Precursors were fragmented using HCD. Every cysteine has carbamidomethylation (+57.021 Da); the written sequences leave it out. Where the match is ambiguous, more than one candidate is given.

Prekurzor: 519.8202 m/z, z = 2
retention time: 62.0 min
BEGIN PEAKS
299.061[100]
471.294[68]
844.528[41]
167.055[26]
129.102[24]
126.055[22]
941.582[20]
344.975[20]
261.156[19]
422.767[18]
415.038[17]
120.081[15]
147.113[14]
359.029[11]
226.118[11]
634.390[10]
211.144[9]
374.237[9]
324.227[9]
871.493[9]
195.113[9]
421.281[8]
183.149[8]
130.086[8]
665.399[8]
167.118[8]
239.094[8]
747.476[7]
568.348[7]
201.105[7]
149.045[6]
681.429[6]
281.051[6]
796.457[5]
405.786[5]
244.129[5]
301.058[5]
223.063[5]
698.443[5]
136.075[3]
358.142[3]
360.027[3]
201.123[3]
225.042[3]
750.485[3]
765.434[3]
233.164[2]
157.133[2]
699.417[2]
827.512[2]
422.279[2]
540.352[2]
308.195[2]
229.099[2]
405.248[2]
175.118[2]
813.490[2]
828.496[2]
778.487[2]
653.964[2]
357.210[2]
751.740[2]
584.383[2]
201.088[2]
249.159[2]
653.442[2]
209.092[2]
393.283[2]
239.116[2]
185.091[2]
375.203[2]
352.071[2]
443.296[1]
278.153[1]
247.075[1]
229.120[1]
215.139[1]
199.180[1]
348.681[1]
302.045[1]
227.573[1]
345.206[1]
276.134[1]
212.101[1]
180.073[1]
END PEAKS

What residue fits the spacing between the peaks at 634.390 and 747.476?
Gap of 113.086 observed, consistent with residue mass 113.084 for leucine or isoleucine (L/I).

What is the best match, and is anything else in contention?
PPPLLFLNK
Probability: 0.99

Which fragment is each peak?
ion	m/z
y1	147.113
y2	261.156
y3	374.237
y5	634.390
y6	747.476
y7	844.528
y7++	422.767
y8	941.582
y8++	471.294
b2	195.113
b4	405.248
b6	665.399
b7	778.487
y1-H2O	129.102
y1-NH3	130.086
y2-NH3	244.129
y3-NH3	357.210
a2	167.118
a7	750.485
internal PPL	308.195
internal PLL	324.227
internal FLN	375.203
internal PPLL	421.281
internal PPLLF	568.348
internal PLLFL	584.383
internal PPLLFL	681.429
Imm-F	120.081

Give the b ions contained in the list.
b2, b4, b6 and b7.

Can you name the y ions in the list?
y1, y2, y3, y5, y6, y7 and y8.